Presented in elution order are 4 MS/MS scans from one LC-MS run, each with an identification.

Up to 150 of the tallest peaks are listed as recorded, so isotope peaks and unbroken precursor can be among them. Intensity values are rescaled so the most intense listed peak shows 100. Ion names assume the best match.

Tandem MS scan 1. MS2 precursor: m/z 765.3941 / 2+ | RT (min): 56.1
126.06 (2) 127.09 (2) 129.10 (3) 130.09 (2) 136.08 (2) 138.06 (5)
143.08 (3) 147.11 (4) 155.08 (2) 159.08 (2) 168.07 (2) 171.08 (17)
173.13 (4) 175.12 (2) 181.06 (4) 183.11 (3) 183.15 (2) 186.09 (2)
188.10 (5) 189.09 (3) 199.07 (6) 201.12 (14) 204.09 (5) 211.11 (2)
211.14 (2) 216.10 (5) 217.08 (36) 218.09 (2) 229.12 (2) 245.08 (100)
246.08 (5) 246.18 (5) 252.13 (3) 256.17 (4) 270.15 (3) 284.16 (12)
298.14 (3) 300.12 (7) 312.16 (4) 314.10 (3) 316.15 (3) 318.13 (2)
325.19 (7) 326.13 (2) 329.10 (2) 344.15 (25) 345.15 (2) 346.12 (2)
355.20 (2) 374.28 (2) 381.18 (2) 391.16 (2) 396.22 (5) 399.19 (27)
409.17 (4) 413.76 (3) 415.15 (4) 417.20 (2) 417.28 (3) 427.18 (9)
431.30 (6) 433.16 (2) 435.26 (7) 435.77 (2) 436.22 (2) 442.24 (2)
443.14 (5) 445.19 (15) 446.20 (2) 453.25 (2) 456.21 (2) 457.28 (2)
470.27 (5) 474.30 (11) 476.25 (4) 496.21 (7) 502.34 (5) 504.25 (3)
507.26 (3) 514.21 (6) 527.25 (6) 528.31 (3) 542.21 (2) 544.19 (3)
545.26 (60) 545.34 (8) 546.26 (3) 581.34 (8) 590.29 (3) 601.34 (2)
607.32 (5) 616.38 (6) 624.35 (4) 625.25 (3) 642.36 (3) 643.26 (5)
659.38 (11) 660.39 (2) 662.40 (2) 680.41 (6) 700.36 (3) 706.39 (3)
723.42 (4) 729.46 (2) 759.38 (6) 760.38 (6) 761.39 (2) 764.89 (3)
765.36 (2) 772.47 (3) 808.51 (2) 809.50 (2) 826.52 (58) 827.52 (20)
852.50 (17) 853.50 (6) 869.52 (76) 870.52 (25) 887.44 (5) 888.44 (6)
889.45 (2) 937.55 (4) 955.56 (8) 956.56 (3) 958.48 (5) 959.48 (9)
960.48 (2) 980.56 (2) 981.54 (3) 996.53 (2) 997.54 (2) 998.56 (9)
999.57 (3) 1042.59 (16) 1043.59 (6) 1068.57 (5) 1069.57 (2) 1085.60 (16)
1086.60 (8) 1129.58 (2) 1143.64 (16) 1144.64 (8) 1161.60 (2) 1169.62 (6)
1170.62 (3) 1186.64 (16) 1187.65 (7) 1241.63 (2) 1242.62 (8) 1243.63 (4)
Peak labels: y1 147.11, y2 246.18, y3 417.28, y4 474.30, y5 545.34, y6 659.38, y7 772.47, y8 869.52, y8^2 435.26, y9 998.56, y10 1085.60, y11 1186.64, b2 245.08, b3 344.15, b4 445.19, y1-H2O 129.10, y1-NH3 130.09, y4-NH3 457.28, y5-NH3 528.31, y6-NH3 642.36, y8-NH3 852.50, y9-H2O 980.56, y9-NH3 981.54, y10-NH3 1068.57, y11-NH3 1169.62, b3-H2O 326.13, b4-H2O 427.18, b5-H2O 514.21, b6-H2O 643.26, a2 217.08, a3 316.15, a4 417.20, internal-TS-H2O 171.08, internal-VT-CO 173.13, internal-VT-H2O 183.11, internal-PL-CO 183.15, internal-NA 186.09, internal-TS 189.09, internal-VT 201.12, internal-EV-H2O 211.11, internal-PL 211.14, internal-EV 229.12, internal-TSE-H2O 300.12, internal-TSE 318.13, internal-PLN 325.19, internal-PLNA 396.22, internal-PLNAG 453.25, internal-PLNAGK[+43.0058] 624.35, a2 isotope 218.09, b2 isotope 246.08, b3 isotope 345.15, y8^2 isotope 435.77, b4 isotope 446.20, y6 isotope 660.39, y8-NH3 isotope 853.50, y8 isotope 870.52, y9 isotope 999.57, y10-NH3 isotope 1069.57, y10 isotope 1086.60, y11-NH3 isotope 1170.62, y11 isotope 1187.65
Shortlist:
#1 DEVTSEPLNAGK[+43.0058]VK | 0.90

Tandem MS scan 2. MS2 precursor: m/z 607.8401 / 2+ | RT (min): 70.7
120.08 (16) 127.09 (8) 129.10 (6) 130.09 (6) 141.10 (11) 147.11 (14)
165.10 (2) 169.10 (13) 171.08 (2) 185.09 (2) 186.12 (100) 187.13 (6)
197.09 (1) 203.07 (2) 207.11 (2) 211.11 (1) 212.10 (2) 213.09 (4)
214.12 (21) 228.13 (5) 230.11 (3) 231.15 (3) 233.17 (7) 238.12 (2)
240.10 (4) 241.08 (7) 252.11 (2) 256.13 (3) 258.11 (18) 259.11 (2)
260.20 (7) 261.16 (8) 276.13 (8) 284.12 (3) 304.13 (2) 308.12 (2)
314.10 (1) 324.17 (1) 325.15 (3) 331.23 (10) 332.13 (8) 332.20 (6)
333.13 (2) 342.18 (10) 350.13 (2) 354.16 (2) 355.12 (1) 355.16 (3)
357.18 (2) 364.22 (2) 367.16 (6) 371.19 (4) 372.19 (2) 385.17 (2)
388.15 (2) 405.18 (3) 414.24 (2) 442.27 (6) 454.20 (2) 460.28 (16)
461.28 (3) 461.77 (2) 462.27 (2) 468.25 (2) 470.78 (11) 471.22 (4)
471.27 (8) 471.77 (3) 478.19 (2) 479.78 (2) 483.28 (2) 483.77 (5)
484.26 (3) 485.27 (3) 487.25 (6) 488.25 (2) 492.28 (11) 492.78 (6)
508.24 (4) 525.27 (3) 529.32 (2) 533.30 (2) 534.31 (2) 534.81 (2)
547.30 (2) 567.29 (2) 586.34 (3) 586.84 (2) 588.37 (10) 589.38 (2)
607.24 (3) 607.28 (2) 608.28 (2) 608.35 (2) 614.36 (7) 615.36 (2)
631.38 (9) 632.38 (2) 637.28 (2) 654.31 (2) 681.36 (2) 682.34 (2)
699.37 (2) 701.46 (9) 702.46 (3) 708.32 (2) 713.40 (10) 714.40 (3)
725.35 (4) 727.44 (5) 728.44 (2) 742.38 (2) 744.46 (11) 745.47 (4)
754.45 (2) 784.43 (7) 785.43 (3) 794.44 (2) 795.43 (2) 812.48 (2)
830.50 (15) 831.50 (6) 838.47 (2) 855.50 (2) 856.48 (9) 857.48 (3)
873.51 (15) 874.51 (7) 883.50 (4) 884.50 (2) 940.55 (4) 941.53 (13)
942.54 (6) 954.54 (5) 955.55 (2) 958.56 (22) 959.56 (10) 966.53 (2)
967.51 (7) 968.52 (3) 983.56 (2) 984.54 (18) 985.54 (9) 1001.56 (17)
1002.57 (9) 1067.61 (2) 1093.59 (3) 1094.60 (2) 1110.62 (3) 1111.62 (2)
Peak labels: y1 147.11, y2 260.20, y3 331.23, y4 460.28, y5 631.38, y6 744.46, y7 873.51, y8 1001.56, b2 214.12, b3 342.18, b4 471.22, y1-H2O 129.10, y1-NH3 130.09, y4-H2O 442.27, y5-NH3 614.36, y6-NH3 727.44, y6-NH3^2 364.22, y7-H2O 855.50, y7-NH3 856.48, y8-H2O 983.56, y8-NH3 984.54, y8-H2O^2 492.28, b2-NH3 197.09, b3-H2O 324.17, b3-NH3 325.15, b4-NH3 454.20, a2 186.12, internal-VQ 228.13, internal-QE-CO 230.11, internal-QE-H2O 240.10, internal-QE 258.11, internal-VQE 357.18, internal-QEL 371.19, internal-K[+43.0058]EA 372.19, internal-ELK[+43.0058] 414.24, internal-LK[+43.0058]EA 485.27, a2 isotope 187.13, internal-QE isotope 259.11, y4 isotope 461.28, y8-H2O^2 isotope 492.78, y5-NH3 isotope 615.36, y5 isotope 632.38, y6-NH3 isotope 728.44, y6 isotope 745.47, y7-NH3 isotope 857.48, y7 isotope 874.51, y8-NH3 isotope 985.54, y8 isotope 1002.57
Shortlist:
#1 NVQELK[+43.0058]EAIK | 0.90

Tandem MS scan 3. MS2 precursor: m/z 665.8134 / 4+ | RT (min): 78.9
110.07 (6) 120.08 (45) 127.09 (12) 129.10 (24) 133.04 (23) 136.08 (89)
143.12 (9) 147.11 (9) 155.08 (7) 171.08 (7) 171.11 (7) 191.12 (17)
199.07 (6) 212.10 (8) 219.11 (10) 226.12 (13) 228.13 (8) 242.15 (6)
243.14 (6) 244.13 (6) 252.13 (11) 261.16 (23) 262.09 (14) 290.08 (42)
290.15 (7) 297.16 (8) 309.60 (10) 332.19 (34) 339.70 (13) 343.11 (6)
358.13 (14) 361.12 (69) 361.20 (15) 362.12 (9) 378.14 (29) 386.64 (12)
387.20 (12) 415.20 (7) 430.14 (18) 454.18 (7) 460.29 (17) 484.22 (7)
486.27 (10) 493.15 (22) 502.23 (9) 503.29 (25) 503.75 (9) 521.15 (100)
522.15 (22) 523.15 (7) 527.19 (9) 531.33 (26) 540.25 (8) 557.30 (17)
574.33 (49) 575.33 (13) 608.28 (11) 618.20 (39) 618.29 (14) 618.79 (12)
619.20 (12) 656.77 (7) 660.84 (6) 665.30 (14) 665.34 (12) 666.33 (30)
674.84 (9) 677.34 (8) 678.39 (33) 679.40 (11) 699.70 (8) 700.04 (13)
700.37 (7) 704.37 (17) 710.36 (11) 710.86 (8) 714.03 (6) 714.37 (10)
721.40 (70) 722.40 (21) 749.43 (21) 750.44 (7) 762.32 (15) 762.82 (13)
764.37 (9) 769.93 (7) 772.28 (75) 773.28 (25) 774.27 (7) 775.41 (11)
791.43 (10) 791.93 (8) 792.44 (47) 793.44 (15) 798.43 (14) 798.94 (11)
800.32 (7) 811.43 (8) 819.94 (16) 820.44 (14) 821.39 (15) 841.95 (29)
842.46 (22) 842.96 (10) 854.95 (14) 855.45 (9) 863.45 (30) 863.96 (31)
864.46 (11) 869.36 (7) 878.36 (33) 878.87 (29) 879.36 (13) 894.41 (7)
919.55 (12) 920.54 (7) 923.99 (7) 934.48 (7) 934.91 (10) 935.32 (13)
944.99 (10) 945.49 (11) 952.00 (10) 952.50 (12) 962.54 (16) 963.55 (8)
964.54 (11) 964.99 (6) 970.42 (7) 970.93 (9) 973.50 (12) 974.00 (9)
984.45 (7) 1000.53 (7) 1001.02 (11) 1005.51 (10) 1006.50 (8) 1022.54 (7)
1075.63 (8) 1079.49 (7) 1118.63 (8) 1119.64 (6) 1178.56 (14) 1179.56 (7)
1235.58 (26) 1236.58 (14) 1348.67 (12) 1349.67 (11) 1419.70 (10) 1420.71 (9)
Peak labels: y1 147.11, y2 261.16, y3 332.19, y4 503.29, y5 574.33, y6 721.40, y6^2 361.20, y7 792.44, y9 962.54, y11 1118.63, y15^2 791.43, y16^2 819.94, y17^2 863.45, y18^2 944.99, y19^2 973.50, y21^3 714.03, b2 290.08, b3 361.12, b4 521.15, b5 618.20, b7 772.28, b15^2 800.32, b17^2 878.36, b18^2 934.91, b19^2 970.42, b21^2 1079.49, y1-H2O 129.10, y2-H2O 243.14, y2-NH3 244.13, y4-NH3 486.27, y5-NH3 557.30, y6-NH3 704.37, y7-NH3 775.41, y16-NH3^2 811.43, y17-NH3^2 854.95, y19-NH3^2 964.99, b3-H2O 343.11, b17-H2O^2 869.36, a1 133.04, a2 262.09, a4 493.15, internal-PG-CO 127.09, internal-GL-CO 143.12, internal-PG 155.08, internal-GL 171.11, internal-AF-CO 191.12, internal-AF 219.11, internal-GLA 242.15, internal-PPG 252.13, internal-AFA 290.15, internal-PPGY 415.20, internal-PPGYS 502.23, imm H 110.07, imm F 120.08, imm Y 136.08, b3 isotope 362.12, b4 isotope 522.15, y5 isotope 575.33, b5 isotope 619.20, y21^3 isotope 714.37, y6 isotope 722.40, b7 isotope 773.28, y15^2 isotope 791.93, y7 isotope 793.44, y16^2 isotope 820.44, y17-NH3^2 isotope 855.45, y17^2 isotope 863.96, y17^2 2nd isotope 864.46, b17^2 isotope 878.87, b17^2 2nd isotope 879.36, y18^2 isotope 945.49, y9 isotope 963.55, b19^2 isotope 970.93, y19^2 isotope 974.00, y11 isotope 1119.64
Shortlist:
#1 C[+57.0215]EAC[+57.0215]PPGYSGPTHQGVGLAFAK[+43.0058]ANK | 0.90

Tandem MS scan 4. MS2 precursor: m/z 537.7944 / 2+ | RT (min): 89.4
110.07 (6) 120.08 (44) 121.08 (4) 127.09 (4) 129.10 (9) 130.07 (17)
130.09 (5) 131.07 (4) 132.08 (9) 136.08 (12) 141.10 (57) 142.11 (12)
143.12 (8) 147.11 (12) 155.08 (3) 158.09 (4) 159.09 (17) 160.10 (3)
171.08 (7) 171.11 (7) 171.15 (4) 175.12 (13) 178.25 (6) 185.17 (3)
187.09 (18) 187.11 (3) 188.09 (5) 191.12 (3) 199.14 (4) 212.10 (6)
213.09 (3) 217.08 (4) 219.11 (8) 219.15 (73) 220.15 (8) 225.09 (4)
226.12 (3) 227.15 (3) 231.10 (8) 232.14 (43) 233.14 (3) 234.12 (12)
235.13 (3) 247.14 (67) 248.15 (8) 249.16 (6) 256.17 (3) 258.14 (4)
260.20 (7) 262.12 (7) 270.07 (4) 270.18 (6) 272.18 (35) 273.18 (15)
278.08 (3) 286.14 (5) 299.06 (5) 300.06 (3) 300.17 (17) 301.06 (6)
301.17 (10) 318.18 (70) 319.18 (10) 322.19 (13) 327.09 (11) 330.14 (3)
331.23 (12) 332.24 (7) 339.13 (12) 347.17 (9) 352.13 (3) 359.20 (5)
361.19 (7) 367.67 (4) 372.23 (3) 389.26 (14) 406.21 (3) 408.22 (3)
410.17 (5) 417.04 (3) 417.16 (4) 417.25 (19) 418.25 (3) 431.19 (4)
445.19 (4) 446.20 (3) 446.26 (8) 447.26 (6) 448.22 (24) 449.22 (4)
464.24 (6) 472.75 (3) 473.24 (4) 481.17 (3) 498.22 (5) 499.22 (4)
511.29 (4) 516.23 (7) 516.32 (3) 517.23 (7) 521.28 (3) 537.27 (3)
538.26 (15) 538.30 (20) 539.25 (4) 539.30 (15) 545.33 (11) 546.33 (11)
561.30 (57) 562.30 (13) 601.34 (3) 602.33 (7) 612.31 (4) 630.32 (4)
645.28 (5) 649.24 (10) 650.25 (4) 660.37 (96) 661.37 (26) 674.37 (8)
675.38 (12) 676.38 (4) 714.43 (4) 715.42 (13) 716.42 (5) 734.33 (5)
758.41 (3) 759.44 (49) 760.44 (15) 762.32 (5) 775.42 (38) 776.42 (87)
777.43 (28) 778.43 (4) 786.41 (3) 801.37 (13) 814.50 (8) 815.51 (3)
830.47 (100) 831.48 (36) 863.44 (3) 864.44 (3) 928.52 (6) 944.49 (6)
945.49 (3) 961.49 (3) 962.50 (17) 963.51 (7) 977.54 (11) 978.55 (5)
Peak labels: y1 147.11, y2 260.20, y3 331.23, y4 446.26, y5 545.33, y6 674.37, y7 775.42, y8 961.49, b2 300.17, y1-H2O 129.10, y1-NH3 130.09, a2 272.18, imm W 159.09, imm W isotope 160.10, a2 isotope 273.18
Shortlist:
#1 LWTEVN[+0.9840]ALK | 0.90

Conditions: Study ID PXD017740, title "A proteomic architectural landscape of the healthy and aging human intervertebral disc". The sample is from Homo sapiens. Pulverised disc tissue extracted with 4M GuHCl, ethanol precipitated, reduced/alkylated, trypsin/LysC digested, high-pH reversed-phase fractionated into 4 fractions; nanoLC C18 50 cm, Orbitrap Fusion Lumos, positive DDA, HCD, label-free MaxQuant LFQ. Sample details: material: intervertebral disc; extract: 4M guanidine hydrochloride extract, tryptic peptides; fraction: high pH reversed-phase fraction 2. Peptides were produced with trypsin as the protease. The instrument was Orbitrap Fusion Lumos, and the fragmentation method was HCD.